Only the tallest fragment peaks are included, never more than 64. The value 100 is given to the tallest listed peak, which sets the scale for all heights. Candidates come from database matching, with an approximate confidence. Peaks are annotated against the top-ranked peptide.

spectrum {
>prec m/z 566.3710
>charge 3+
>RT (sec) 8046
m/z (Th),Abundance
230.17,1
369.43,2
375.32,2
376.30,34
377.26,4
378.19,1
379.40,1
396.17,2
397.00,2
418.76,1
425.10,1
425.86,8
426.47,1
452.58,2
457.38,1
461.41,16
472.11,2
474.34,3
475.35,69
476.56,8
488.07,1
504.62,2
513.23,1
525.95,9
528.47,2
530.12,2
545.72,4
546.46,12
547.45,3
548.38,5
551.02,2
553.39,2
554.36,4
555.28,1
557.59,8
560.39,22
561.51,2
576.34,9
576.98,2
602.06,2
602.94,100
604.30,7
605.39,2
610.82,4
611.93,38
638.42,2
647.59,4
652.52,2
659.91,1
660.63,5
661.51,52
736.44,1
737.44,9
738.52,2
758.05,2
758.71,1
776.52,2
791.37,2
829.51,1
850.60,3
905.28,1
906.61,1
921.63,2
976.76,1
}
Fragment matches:
| m/z | ion |
|---|---|
| 376.30 | y_1 |
| 377.26 | y_1 isotope |
| 425.86 | b_6^2 |
| 461.41 | b_7^2 |
| 475.35 | y_2 |
| 525.95 | b_8^2 |
| 528.47 | y_3-H2O |
| 546.46 | y_3 |
| 547.45 | y_3 isotope |
| 560.39 | precursor-H2O^3 |
| 576.34 | b_9^2 |
| 602.94 | b_10-H2O^2 |
| 611.93 | b_10^2 |
| 638.42 | b_4 |
| 652.52 | b_11-H2O^2 |
| 661.51 | b_11^2 |
| 737.44 | b_5 |
| 738.52 | b_5 isotope |
| 850.60 | b_6 |
Putative peptide: (+229.16)-VVPIVLAETAVK(+229.16) - 0.99
Modifications: a TMT 6/10/11-plex tag on the N-terminus and a TMT 6/10/11-plex tag on K12 | Calculated mass: 1696.0904 Da | Precursor error: +0.4 ppm | Backbone bonds with an ion: 8 of 11 | Organism: Paratrimastix pyriformis | Specificity: one end was not made by the enzyme | Residues whose order the peaks leave open: V1-I4

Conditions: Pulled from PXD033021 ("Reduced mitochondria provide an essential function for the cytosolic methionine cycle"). Sample origin: Paratrimastix pyriformis. The sample: material: cells; tmt channels: differential centrifugation subcellular fractions (LOPIT). The digesting enzyme was trypsin. MS/MS on Orbitrap Fusion, fragmentation by CID. Low-resolution MS/MS; allow 0.5 m/z on fragment masses.